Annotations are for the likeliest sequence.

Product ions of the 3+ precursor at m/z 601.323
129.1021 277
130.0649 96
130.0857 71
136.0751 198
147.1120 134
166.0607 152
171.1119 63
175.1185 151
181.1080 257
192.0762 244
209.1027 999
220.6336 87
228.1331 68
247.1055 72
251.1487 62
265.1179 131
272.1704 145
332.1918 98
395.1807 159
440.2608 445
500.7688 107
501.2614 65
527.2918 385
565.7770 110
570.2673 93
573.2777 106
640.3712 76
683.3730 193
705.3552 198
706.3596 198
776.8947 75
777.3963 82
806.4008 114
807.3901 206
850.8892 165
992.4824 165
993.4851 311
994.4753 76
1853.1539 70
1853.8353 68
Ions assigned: b2 (171.1119); y1 (175.1185); y4^2 (220.6336); b3 (228.1331); y2 (272.1704); y4 (440.2608); y5 (527.2918); b12-17^2 (573.2777); y6 (640.3712); b7 (683.3730)
Candidates, best first:
* LGGPKETPPNGNLSPAPR [probable, 90%]
Theoretical neutral mass: 1800.9482 Da
Matched intensity: 25%
Cleavages seen: 8 of 17
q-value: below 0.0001
Protein: Protein PRRC2A (PRRC2A, P48634)
Position in protein: 991-1008
Order not fixed by the main ion series: L1-G2, P4-T7, P8-N12, P15-A16
Likely interfering peptide: AHWTPFEGQK (2+, m/z 600.79): y1 (147.1120); b2 (209.1027); y3 (332.1918); b3 (395.1807); y6 (705.3552); y7 (806.4008); y8 (992.4824)

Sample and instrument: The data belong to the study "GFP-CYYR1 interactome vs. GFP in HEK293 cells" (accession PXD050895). The material is from Homo sapiens. Experimental condition: strain: HEK293; material: cell lysate; extract: GFP-Trap affinity pull-down. Digest: trypsin. Setup: Q Exactive HF-X, HCD.